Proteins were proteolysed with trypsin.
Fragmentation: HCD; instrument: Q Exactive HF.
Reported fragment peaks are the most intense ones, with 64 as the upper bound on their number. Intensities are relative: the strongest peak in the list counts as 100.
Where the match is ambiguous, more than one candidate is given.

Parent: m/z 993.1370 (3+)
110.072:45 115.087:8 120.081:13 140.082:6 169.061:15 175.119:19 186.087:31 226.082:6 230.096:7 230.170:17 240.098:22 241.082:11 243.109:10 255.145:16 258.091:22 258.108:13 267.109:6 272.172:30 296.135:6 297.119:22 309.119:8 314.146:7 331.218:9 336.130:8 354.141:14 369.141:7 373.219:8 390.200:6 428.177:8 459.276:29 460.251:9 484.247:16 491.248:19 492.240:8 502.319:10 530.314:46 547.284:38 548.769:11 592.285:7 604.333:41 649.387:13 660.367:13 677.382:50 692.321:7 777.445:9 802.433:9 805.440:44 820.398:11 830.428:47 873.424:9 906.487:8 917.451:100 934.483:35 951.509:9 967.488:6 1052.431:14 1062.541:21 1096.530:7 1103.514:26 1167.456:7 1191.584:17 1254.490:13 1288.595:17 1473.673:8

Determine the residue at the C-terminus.
That is arginine (R).

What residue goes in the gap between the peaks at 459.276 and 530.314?
Observed 71.038, residue mass 71.037, matched to alanine (A).

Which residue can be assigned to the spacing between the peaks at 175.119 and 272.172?
Between the peaks lies a gap of 97.053, matching proline (P), for which the residue mass is 97.053.

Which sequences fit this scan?
[+229.1629]-TQAFQEQEQGQGQGQGEPC[+57.0215]ISSTPR
Conf.: 99%

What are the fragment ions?
120.081 = F immonium, 175.119 = y1, 186.087 = int(QG), 230.096 = int(PC[+57.0215]-28), 230.170 = cleaved tag, 240.098 = int(QE-18), 243.109 = int(GQG), 255.145 = y2-17, 258.091 = int(PC[+57.0215]), 258.108 = int(QE), 272.172 = y2, 314.146 = int(QGQ), 331.218 = b1, 373.219 = y3, 459.276 = b2, 460.251 = y4, 502.319 = a3, 530.314 = b3, 547.284 = y5, 649.387 = a4, 660.367 = y6, 677.382 = b4, 777.445 = a5, 805.440 = b5, 820.398 = y7, 906.487 = a6, 917.451 = y8, 934.483 = b6, 1062.541 = b7, 1103.514 = y10, 1191.584 = b8, 1288.595 = y12, 1473.673 = y14

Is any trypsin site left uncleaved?
None were missed.

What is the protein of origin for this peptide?
Protein phosphatase Slingshot homolog 3 (SSH3, Q8TE77), residues 616 to 640.

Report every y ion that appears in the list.
y1, y2, y3, y4, y5, y6, y7, y8, y10, y12 and y14.